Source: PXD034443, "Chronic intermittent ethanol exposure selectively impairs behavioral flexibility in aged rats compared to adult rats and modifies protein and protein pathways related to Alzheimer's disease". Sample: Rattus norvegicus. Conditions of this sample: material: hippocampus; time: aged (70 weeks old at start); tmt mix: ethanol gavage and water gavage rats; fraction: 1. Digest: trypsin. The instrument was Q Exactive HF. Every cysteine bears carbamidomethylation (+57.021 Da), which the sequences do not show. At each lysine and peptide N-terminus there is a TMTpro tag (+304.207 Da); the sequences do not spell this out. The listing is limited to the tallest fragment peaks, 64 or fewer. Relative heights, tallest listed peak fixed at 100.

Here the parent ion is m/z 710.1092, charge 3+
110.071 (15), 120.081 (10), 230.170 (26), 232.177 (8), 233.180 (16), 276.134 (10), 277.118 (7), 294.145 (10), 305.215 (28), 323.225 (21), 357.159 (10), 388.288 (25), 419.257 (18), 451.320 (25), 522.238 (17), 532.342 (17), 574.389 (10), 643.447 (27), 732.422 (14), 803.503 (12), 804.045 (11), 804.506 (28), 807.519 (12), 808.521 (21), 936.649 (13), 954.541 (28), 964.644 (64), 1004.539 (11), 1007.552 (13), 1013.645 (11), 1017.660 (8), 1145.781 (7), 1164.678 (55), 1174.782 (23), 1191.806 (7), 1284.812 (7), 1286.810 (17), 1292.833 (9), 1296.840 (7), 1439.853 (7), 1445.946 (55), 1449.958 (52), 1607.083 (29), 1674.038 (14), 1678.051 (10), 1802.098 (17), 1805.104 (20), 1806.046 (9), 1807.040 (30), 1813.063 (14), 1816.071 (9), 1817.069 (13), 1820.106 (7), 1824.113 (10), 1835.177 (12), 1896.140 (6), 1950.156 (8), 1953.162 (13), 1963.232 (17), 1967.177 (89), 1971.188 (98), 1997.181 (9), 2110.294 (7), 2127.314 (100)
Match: NLKPIKPMQF 0.99
Chemical formula: C81[13C]21H169N17[15N]6O22S
Calculated mass: 2127.3060 Da
Error: -0.1 ppm
Share of listed intensity explained: 30%
Cleavages seen: 7 of 9
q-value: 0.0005
Peptide ends: one end was not made by the enzyme
Fragment ions: Imm-F 120.081, y(2)-H2O 276.134, y(2)-NH3 277.118, y(2) 294.145, cleaved tag 305.215, internal PMQ 357.159, b(1) 419.257, y(4) 522.238, b(2) 532.342, internal LKP 643.447, b(6)²⁺ 804.045, a(3) 936.649, y(5) 954.541, b(3) 964.644, y(7) 1164.678, b(5) 1174.782, b(6) 1607.083, b(8) 1835.177, b(9) 1963.232